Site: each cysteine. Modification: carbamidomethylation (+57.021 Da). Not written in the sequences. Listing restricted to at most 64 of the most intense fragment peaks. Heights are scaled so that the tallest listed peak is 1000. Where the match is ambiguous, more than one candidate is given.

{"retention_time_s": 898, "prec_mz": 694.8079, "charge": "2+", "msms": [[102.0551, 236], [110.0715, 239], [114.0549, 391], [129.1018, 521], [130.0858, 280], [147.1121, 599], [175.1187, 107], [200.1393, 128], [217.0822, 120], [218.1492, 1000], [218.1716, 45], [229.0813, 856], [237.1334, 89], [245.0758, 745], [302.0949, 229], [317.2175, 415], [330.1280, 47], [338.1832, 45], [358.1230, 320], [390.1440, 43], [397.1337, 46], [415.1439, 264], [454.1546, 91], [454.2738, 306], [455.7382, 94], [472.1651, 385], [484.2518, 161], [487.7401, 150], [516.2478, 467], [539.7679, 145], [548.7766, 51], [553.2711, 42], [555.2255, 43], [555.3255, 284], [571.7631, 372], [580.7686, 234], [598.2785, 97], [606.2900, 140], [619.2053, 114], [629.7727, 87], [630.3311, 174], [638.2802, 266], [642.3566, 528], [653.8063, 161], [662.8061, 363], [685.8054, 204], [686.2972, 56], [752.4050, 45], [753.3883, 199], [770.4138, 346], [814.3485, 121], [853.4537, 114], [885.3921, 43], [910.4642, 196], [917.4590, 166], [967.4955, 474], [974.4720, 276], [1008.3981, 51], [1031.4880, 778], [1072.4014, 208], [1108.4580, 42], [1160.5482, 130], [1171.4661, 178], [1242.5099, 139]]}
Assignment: (+42.01)-ADEGGM(+15.99)QSTHVAK
How sure: secure
Modifications: acetylation on the N-terminus and oxidation on M6
Mass error: -1.8 ppm
Explained intensity: 91%
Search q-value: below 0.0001
From protein: MARVEL domain-containing protein (A0A7M7QJ25)
Protein positions: 2-14
Taxon: Nasonia vitripennis
Order not shown by the fragments: none
Fragment annotation: Imm-E = 102.0551 | Imm-H = 110.0715 | b1 = 114.0549 | y1-H2O = 129.1018 | y1-NH3 = 130.0858 | y1 = 147.1121 | y2-H2O = 200.1393 | internal DE-CO = 217.0822 | y2 = 218.1492 | b2 = 229.0813 | internal HV = 237.1334 | internal DE = 245.0758 | internal DEG = 302.0949 | y3 = 317.2175 | a3 = 330.1280 | internal THV = 338.1832 | b3 = 358.1230 | internal GGM(+15.99)Q = 390.1440 | b4-H2O = 397.1337 | b4 = 415.1439 | b5-H2O = 454.1546 | y4 = 454.2738 | y9-CH4SO++ = 455.7382 | b5 = 472.1651 | y10-CH4SO++ = 484.2518 | y9++ = 487.7401 | y10++ = 516.2478 | y5 = 555.3255 | y11-H2O++ = 571.7631 | y11++ = 580.7686 | b6 = 619.2053 | y12-NH3++ = 629.7727 | y12++ = 638.2802 | y6 = 642.3566 | precursor-CH4SO++ = 662.8061 | precursor-H2O++ = 685.8054 | precursor-NH3++ = 686.2972 | y7-H2O = 752.4050 | y7-NH3 = 753.3883 | y7 = 770.4138 | y8-CH4SO = 853.4537 | y8 = 917.4590 | y10-CH4SO = 967.4955 | y9 = 974.4720 | b10-CH4SO = 1008.3981 | y10 = 1031.4880 | b10 = 1072.4014 | y11 = 1160.5482 | b11 = 1171.4661 | b12 = 1242.5099

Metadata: Derived from Nasonia vitripennis. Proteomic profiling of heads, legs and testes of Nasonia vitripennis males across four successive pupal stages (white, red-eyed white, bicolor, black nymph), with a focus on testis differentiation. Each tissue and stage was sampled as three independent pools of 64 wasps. Proteolysis: trypsin. Instrument used: Q Exactive HF.